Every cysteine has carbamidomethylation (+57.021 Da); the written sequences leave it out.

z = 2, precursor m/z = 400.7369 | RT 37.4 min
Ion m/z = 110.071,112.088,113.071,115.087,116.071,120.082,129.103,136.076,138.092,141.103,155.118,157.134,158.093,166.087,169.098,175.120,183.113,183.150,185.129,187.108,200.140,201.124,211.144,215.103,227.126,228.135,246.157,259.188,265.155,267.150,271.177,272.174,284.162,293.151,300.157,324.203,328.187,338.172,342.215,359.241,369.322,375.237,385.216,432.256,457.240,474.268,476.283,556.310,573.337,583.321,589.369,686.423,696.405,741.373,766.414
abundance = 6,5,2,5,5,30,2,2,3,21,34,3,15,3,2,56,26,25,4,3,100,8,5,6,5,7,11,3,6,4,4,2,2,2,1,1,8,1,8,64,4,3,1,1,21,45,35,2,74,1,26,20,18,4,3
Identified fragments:
175.12  y1+
246.16  y2+
359.24  y3+
474.27  y4+
573.34  y5+
686.42  y6+
228.14  b2+
158.09  y1-NH3+
342.22  y3-NH3+
457.24  y4-NH3+
556.31  y5-NH3+
200.14  a2+
157.13  LA-CO internal
185.13  LA internal
187.11  VD-CO internal
215.10  VD internal
300.16  DLA internal
328.19  IVD internal
112.09  imm(R-NH3)
Top hit: NIVDLAR (99%)
Modifications: none
Monoisotopic mass: 799.4552 Da
Precursor mass error: +5.0 ppm
Bond coverage: 6 of 6

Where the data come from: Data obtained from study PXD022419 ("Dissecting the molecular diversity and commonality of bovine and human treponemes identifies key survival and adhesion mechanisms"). Recorded for this sample: material: cell pellet. Peptides were generated by digestion with trypsin. What were the spectra measured on? Q Exactive.